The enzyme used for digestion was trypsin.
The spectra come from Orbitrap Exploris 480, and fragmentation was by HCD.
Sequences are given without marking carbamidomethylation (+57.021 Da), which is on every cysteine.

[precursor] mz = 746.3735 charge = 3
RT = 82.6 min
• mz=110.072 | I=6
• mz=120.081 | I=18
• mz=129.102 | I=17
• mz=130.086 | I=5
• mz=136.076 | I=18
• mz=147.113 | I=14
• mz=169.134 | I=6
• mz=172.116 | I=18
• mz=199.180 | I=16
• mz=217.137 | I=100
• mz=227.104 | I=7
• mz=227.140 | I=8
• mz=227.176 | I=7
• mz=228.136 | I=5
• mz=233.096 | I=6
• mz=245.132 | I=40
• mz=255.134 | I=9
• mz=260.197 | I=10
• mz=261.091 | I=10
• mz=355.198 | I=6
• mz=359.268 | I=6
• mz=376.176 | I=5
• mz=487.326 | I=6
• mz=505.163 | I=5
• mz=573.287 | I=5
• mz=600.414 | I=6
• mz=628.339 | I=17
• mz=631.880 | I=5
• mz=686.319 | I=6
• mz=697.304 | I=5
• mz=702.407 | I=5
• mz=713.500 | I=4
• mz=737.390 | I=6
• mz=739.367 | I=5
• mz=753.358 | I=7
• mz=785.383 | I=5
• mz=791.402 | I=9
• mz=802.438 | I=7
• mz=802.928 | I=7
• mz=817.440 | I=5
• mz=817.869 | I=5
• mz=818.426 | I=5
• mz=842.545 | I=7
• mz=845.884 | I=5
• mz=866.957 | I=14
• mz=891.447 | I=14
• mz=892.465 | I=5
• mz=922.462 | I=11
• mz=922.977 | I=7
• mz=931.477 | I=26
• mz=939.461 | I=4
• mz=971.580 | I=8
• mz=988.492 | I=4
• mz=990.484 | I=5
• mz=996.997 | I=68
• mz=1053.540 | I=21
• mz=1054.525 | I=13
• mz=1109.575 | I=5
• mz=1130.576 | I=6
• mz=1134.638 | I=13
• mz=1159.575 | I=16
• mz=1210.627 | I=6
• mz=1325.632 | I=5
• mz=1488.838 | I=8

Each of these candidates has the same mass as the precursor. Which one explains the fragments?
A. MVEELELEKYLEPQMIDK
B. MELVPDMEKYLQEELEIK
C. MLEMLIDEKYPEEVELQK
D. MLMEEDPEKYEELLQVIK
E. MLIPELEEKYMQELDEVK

(D)
The counts of b and y ions that match are 4 for A, 5 for B, 5 for C, 18 for D and 5 for E.

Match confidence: firm, 99%
Ions assigned: 217.14 a(2), 997.00 y(16)++, 245.13 b(2), 931.48 y(15)++, 1053.54 y(17)++, 136.08 imm Y, 129.10 y(1)-H2O, 199.18 internal-LL-CO, 147.11 y(1), 866.96 y(14)++, 1134.64 y(9), 922.46 y(15)-H2O++, 261.09 internal-ME, 260.20 y(2), 971.58 y(8), 1488.84 y(12), 802.44 y(13)++, 842.55 y(7), 227.18 internal-LL, 227.10 internal-PE, 922.98 y(15)-NH3++, 355.20 internal-PEK, 359.27 y(3), 600.41 y(5), 233.10 internal-ME-CO, 487.33 y(4), 505.16 internal-MEED, 631.88 y(10)++, 228.14 internal-QV, 376.18 b(3), 130.09 y(1)-NH3, 713.50 y(6), 988.49 y(16)-NH3++